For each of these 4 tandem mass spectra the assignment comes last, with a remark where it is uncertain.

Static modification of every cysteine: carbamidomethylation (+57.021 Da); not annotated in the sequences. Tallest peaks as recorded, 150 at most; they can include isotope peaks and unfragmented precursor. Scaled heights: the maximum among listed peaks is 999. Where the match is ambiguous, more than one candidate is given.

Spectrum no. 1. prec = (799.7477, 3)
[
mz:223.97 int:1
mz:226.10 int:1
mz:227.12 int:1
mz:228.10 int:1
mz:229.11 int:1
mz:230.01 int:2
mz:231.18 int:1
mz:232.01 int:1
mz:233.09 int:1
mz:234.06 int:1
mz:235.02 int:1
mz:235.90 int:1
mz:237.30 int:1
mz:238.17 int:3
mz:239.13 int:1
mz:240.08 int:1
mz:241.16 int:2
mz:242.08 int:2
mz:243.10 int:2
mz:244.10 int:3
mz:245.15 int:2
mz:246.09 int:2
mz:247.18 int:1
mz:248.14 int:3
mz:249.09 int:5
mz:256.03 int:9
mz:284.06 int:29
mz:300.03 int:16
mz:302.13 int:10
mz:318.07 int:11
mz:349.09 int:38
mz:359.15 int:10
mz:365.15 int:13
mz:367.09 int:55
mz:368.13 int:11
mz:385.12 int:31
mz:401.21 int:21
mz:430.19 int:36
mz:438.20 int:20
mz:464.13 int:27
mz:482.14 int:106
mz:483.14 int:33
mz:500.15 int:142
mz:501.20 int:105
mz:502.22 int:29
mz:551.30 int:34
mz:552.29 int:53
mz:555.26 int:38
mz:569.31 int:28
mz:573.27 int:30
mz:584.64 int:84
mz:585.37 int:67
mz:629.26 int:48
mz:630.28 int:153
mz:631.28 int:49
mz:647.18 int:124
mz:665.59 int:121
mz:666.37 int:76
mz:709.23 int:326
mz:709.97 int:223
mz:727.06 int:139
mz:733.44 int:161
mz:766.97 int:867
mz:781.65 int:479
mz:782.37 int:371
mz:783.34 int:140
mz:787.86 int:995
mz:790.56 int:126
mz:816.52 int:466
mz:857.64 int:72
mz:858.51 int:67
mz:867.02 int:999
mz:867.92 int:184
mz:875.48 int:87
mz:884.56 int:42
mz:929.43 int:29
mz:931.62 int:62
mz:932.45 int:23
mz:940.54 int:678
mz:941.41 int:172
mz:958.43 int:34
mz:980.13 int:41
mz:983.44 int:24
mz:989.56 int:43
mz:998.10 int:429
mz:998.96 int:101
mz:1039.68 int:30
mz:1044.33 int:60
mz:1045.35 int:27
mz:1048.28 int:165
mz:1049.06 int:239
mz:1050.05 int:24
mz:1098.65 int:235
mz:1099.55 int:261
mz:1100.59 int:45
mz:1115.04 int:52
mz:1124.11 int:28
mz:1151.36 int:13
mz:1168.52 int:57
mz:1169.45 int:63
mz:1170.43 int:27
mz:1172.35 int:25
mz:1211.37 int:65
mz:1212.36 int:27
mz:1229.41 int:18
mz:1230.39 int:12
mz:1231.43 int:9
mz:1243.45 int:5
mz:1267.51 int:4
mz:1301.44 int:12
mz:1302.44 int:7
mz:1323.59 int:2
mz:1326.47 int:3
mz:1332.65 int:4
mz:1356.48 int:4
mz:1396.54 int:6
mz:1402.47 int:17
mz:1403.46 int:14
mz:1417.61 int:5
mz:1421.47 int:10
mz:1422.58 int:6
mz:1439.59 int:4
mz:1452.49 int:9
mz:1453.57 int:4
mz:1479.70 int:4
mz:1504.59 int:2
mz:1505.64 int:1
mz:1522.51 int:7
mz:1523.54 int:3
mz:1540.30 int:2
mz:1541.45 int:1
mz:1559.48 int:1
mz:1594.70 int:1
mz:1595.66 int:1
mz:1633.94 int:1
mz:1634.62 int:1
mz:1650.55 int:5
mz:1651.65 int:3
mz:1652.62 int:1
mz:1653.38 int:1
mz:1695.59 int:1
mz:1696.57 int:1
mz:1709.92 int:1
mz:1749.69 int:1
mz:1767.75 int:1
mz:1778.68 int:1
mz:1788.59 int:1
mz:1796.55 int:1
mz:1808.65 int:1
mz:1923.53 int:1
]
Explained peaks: 401.21 y3; 573.27 y5; 630.28 y6; 857.64 y8; 958.43 y9; 1168.52 y11; 584.64 y11++; 709.23 y13++; 766.97 y14++; 816.52 y15++; 867.02 y16++; 940.54 y17++; 998.10 y18++; 1048.28 y19++; 1099.55 y20++; 733.44 y20+++; 884.56 b16++; 1124.11 b21++; 555.26 y5-H2O; 931.62 y17-H2O++; 727.06 y20-H2O+++; 284.06 b3-H2O; 385.12 b4-H2O; 500.15 b5-H2O; 647.18 b6-H2O; 875.48 b16-H2O++; 1115.04 b21-H2O++; 631.28 y6 iso1
Best match: EATTDFTVDSR[Label:13C(6)]PLTQVGGDHIK[Label:2H(4)] 99%

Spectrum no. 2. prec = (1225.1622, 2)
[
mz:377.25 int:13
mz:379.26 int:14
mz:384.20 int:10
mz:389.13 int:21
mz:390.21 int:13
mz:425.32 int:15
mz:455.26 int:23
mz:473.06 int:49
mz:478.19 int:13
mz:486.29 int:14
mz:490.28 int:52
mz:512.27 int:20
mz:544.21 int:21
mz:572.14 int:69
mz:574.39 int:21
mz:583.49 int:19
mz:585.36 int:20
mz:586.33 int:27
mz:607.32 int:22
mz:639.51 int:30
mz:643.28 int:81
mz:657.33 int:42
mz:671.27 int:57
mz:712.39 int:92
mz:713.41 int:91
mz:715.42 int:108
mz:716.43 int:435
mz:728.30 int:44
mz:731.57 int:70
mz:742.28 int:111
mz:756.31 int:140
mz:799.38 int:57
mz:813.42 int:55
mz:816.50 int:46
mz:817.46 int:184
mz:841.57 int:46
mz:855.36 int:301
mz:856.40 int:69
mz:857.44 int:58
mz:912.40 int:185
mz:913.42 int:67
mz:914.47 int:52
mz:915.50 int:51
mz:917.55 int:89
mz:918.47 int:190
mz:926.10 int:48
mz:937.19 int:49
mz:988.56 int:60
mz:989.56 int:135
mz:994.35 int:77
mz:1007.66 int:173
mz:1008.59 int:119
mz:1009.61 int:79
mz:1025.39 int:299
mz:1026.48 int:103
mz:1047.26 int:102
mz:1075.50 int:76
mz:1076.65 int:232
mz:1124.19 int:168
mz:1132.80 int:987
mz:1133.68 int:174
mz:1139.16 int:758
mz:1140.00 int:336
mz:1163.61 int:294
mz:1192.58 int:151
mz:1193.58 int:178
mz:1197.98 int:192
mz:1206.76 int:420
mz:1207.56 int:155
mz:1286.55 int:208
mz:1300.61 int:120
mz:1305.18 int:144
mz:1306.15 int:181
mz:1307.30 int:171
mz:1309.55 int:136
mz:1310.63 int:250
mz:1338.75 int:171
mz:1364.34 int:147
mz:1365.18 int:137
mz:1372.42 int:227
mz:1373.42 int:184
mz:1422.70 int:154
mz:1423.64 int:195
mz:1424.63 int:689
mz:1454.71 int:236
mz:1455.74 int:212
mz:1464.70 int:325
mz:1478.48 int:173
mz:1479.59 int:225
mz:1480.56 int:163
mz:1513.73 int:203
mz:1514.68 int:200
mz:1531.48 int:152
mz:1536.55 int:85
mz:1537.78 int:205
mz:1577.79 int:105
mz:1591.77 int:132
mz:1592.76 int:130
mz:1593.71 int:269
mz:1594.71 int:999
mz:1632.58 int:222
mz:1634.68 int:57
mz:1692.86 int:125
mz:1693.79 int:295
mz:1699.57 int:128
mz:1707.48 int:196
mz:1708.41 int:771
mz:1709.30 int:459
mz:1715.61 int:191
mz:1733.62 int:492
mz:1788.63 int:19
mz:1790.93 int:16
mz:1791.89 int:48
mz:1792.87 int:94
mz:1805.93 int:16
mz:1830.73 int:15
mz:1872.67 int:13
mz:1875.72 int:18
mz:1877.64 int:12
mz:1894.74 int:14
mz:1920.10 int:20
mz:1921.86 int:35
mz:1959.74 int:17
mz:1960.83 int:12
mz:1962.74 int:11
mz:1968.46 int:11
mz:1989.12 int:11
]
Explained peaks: 377.25 y3; 490.28 y4; 716.43 y6; 817.46 y7; 918.47 y8; 989.56 y9; 1076.65 y10; 1163.61 y11; 1310.63 y12; 1424.63 y13; 1537.78 y14; 1594.71 y15; 1693.79 y16; 1792.87 y17; 1921.86 y18; 1132.80 y21++; 657.33 b6; 756.31 b7; 855.36 b8; 912.40 b9; 1025.39 b10; 1139.16 b11; 1286.55 b12; 1531.48 b15; 1632.58 b16; 1733.62 b17; 1830.73 b18; 799.38 y7-H2O; 1577.79 y15-NH3; 1075.50 y20-H2O++; 1513.73 b15-H2O; 1715.61 b17-H2O; 728.30 a7; 856.40 b8 iso1; 913.42 b9 iso1; 1026.48 b10 iso1; 1140.00 b11 iso1; 1514.68 b15-H2O iso1
Best match: ALPDMEVVGLNFSSATTPELLLK[Label:2H(4)] 99%

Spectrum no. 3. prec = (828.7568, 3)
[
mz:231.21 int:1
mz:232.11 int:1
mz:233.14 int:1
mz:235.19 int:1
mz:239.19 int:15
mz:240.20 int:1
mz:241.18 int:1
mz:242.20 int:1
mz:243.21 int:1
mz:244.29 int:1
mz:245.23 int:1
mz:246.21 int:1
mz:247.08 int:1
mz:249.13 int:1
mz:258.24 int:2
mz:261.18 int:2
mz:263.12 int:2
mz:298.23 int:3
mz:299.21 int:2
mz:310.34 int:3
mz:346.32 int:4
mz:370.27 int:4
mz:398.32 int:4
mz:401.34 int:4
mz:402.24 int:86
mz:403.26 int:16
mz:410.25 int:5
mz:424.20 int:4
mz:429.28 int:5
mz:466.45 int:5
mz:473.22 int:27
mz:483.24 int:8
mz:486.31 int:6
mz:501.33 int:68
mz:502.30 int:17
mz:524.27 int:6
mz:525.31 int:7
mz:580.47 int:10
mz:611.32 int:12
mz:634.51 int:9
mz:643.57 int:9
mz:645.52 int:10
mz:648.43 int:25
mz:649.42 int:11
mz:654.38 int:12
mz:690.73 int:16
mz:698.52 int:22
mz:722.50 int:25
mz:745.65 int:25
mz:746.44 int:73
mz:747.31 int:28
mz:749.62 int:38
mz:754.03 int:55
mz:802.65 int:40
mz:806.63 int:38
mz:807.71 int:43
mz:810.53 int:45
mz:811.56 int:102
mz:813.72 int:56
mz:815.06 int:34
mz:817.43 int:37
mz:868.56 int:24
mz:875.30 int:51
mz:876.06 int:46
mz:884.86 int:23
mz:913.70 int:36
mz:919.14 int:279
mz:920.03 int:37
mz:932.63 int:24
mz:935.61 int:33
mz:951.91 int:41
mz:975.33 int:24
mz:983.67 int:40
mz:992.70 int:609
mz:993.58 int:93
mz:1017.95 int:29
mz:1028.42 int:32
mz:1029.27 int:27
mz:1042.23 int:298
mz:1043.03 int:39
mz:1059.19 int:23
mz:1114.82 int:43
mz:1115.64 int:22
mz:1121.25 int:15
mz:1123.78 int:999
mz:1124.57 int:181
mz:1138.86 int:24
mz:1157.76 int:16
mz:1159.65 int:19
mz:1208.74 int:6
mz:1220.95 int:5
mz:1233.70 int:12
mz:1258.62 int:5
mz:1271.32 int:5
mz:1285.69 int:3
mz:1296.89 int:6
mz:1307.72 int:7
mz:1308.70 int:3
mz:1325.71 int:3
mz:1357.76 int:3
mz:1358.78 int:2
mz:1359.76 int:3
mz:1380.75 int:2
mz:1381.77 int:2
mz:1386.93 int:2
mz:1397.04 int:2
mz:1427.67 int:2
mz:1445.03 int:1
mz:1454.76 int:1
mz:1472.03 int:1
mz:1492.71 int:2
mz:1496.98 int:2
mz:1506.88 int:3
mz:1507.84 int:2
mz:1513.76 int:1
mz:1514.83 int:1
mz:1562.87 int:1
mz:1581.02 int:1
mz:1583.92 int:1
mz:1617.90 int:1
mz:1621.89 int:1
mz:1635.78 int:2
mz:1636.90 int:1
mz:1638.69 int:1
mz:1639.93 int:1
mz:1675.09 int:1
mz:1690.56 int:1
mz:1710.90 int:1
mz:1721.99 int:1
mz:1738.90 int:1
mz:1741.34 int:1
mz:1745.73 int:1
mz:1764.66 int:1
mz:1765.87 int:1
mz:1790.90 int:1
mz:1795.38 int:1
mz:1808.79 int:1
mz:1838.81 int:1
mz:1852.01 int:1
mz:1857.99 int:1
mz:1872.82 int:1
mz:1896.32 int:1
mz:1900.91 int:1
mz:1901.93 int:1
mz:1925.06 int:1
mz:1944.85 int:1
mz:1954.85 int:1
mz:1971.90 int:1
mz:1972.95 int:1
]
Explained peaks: 698.52 y7; 754.03 y15++; 875.30 y17++; 919.14 y18++; 992.70 y19++; 1042.23 y20++; 1123.78 y21++; 749.62 y21+++; 402.24 b3; 501.33 b4; 648.43 b5; 802.65 y16-H2O++; 983.67 y19-H2O++; 811.56 y8 or y16++; 403.26 b3 iso1; 502.30 b4 iso1; 649.42 b5 iso1
Best match: [Delta:H(2)C(2)]-LVYVFSQDFTVFGGSLSGAHAQK 35%

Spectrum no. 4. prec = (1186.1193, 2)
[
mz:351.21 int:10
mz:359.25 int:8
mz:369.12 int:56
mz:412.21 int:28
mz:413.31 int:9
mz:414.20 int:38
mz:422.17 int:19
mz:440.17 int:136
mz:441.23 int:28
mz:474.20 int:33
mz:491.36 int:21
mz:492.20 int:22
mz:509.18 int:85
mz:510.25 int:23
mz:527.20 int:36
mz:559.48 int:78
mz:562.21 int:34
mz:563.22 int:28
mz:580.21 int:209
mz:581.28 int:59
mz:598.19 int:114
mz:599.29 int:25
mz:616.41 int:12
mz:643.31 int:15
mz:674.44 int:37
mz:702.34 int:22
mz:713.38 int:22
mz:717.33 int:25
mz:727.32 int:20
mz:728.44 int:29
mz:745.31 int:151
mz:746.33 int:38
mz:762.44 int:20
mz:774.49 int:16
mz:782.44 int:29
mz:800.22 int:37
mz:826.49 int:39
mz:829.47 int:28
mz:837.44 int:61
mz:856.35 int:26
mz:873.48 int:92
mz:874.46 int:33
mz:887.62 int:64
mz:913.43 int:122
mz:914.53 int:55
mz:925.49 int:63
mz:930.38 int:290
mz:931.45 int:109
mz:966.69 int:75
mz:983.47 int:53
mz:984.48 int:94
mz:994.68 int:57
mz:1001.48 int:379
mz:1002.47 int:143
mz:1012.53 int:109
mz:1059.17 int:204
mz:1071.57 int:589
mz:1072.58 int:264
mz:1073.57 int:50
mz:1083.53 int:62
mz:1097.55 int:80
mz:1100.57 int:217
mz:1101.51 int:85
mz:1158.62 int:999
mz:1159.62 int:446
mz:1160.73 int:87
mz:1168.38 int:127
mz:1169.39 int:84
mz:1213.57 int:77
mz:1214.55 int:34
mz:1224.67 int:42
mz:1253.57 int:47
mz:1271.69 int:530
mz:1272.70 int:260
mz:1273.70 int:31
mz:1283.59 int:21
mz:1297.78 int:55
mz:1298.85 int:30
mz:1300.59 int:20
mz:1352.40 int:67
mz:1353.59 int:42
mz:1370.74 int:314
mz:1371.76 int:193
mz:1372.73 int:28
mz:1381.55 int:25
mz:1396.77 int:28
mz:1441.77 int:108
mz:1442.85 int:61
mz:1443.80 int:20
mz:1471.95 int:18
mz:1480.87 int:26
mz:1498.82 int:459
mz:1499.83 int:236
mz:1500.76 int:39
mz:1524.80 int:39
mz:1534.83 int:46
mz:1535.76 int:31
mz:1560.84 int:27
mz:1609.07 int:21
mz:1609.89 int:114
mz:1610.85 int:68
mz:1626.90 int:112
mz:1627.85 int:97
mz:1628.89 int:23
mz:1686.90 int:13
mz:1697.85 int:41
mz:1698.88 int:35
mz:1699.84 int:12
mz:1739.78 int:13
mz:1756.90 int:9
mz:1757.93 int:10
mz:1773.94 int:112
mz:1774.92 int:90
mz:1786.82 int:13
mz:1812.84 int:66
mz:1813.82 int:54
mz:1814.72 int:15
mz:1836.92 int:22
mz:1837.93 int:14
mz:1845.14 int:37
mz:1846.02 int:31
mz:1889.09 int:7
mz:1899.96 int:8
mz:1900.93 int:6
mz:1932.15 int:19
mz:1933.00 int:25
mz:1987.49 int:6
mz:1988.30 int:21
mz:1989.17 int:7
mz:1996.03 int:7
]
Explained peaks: 359.25 y3; 559.48 y5; 674.44 y6; 837.44 y7; 1071.57 y9; 1158.62 y10; 1271.69 y11; 1370.74 y12; 1441.77 y13; 1498.82 y14; 1626.90 y15; 1773.94 y16; 887.62 y16++; 966.69 y18++; 1059.17 y20++; 369.12 b3; 440.17 b4; 527.20 b5; 598.19 b6; 745.31 b7; 873.48 b8; 930.38 b9; 1001.48 b10; 1100.57 b11; 1213.57 b12; 1300.59 b13; 1534.83 b15; 1697.85 b16; 1812.84 b17; 1899.96 b18; 1480.87 y14-H2O; 1609.89 y15-NH3; 422.17 b4-H2O; 509.18 b5-H2O; 580.21 b6-H2O; 727.32 b7-H2O; 728.44 b7-NH3; 856.35 b8-NH3; 913.43 b9-NH3; 983.47 b10-H2O; 984.48 b10-NH3; 1083.53 b11-NH3; 1283.59 b13-NH3; 412.21 a4; 717.33 a7; 441.23 b4 iso1; 599.29 b6 iso1; 746.33 b7 iso1; 874.46 b8 iso1; 914.53 b9-NH3 iso1; 931.45 b9 iso1; 1002.47 b10 iso1; 1072.58 y9 iso1; 1101.51 b11 iso1; 1159.62 y10 iso1; 1214.55 b12 iso1; 1272.70 y11 iso1; 1371.76 y12 iso1; 1442.85 y13 iso1; 1499.83 y14 iso1; 1535.76 b15 iso1; 1610.85 y15-NH3 iso1; 1627.85 y15 iso1; 1698.88 b16 iso1; 1774.92 y16 iso1; 1813.82 b17 iso1; 1900.93 b18 iso1
Best match: [Delta:H(2)C(2)]-LDNASAFQGAVISPHYDSLLVK 85%

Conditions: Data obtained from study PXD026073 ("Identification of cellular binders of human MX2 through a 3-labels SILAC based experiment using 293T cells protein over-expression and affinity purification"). Species of origin: Homo sapiens. The study searches for cellular proteins that bind the interferon-induced antiviral protein MX2 in human 293T cells. Tagged MX2, MX1, the MX2 R11-13A mutant, GFP or GFP fused to the MX2 amino-terminal domain, or empty vector were over-expressed in cells labelled by 3-plex SILAC, affinity purified, pooled and compared by binding protein ratios. Protease used: trypsin. Analysis was carried out on LTQ Orbitrap Velos. Fragment m/z values are accurate only to about 0.5.